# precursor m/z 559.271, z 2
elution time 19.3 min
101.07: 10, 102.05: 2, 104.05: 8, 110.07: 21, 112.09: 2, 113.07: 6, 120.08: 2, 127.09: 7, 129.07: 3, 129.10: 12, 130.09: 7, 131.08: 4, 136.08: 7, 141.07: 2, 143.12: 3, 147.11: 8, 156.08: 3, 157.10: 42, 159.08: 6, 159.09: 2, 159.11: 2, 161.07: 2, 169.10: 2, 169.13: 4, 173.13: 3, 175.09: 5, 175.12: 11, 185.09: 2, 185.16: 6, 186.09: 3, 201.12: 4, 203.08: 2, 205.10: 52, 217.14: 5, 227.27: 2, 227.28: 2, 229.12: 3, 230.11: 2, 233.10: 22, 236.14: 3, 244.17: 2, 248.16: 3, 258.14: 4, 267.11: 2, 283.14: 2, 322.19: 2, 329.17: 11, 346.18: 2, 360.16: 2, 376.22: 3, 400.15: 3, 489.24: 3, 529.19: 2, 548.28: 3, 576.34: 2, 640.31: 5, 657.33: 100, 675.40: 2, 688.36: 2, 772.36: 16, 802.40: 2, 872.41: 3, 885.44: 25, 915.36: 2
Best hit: TMLDPANAER
Confidence: 0.99
Modified residues: none
Molecular formula: C45H76N14O17S
Calculated mass: 1116.5234 Da
Bond coverage: 5 of 9
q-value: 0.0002
Termini: one end was not made by the enzyme
Order not shown by the fragments: T1-M2, P5-A6, N7-E9
Marked peaks:
* 657.33 = y6
* 205.10 = a2
* 885.44 = y8
* 233.10 = b2
* 772.36 = y7
* 329.17 = y6²⁺
* 175.12 = y1
* 104.05 = imm(M)
* 640.31 = y6-NH3
* 201.12 = int LD-CO
* 489.24 = y4
* 186.09 = int AN
* 229.12 = int LD
* 360.16 = int MLD
* 283.14 = int PAN
* 102.05 = imm(E)
* 112.09 = imm(R-NH3)
* 346.18 = b3
* 169.10 = int PA

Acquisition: Enzyme used for proteolysis: trypsin. How were the ions fragmented? By HCD.